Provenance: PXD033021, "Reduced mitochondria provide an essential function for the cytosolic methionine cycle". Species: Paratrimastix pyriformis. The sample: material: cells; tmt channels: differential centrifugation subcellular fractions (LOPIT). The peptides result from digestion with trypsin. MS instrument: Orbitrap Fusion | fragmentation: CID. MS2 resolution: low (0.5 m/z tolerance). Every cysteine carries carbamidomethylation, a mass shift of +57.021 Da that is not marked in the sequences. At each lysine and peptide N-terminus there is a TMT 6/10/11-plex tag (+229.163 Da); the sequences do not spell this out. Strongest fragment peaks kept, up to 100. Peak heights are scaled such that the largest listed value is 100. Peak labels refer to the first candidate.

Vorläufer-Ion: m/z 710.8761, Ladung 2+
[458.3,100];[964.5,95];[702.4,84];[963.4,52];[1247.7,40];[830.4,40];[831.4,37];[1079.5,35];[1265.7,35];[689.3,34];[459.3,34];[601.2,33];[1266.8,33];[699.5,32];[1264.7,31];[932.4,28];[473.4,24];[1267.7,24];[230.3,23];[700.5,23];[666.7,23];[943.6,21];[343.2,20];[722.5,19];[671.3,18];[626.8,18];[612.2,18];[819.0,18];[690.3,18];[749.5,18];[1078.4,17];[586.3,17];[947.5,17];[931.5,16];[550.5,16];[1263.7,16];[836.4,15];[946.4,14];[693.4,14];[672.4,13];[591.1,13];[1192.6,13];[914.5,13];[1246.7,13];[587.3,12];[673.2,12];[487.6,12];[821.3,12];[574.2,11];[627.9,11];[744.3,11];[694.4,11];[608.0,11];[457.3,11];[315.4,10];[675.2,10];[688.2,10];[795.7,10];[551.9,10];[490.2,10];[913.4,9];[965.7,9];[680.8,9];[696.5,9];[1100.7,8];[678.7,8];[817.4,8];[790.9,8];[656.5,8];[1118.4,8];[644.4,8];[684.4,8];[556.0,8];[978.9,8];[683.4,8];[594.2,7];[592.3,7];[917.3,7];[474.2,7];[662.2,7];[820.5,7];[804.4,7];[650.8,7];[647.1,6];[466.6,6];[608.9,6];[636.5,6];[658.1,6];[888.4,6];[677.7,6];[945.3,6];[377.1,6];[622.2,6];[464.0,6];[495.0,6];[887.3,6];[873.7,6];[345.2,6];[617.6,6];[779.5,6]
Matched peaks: 343.2 b1+, 458.3 b2+, 459.3 b2+ 13C, 490.2 y3+, 574.2 y4-NH3+, 586.3 b3+, 699.5 b4+, 817.4 y6-H2O+, 830.4 b5+, 914.5 b6-NH3+, 931.5 b6+, 963.4 y7+, 1078.4 y8+, 1246.7 b8+
Candidates, best first:
1. IDQLMTWER - 99%
Elemental formula: C60[13C]4H102N15[15N]O18S; Theoretical neutral mass: 1419.7383 Da; Precursor mass error: -0.5 ppm; Bond coverage: 7 of 8; From protein: Uncharacterized protein (PAPYR_6531, A0ABQ8UEZ3); Organism: Paratrimastix pyriformis; Stretches of unproven order: W7-E8